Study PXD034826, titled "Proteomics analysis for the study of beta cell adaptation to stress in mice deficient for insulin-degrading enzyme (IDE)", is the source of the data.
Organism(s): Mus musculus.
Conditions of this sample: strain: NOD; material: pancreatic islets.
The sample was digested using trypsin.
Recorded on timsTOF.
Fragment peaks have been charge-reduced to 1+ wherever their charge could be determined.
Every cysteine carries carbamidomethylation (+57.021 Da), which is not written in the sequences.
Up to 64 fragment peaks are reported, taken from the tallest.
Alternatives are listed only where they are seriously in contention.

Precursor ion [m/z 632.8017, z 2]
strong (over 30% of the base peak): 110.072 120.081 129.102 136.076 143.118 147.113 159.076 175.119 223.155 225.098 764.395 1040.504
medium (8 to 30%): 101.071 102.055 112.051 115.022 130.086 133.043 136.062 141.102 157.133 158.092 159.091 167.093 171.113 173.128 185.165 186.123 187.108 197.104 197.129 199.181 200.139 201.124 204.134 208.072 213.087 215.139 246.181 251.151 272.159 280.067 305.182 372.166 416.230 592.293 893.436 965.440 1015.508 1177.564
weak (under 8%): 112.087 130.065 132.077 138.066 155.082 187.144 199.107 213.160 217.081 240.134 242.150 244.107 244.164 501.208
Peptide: SHFEPSEYIR
Assignment confidence: 99%
Alternatives: none close
PTMs: none
Formula: C57H81N15O18
Calculated mass: 1263.5884 Da
Error: +0.4 ppm
Matched intensity: 42%
Cleavages seen: 5 of 9
Species: Mus musculus
Precursor neutral mass: 1263.589 Da
Residues the ladder does not order: P5-I9
Assignments:
102.055 → Imm-E
110.072 → Imm-H
112.087 → Imm-R-NH3
120.081 → Imm-F
136.076 → Imm-Y
158.092 → y1-NH3
175.119 → y1
197.104 → a2
225.098 → b2
372.166 → b3
501.208 → b4
764.395 → y6
893.436 → y7
1040.504 → y8
1177.564 → y9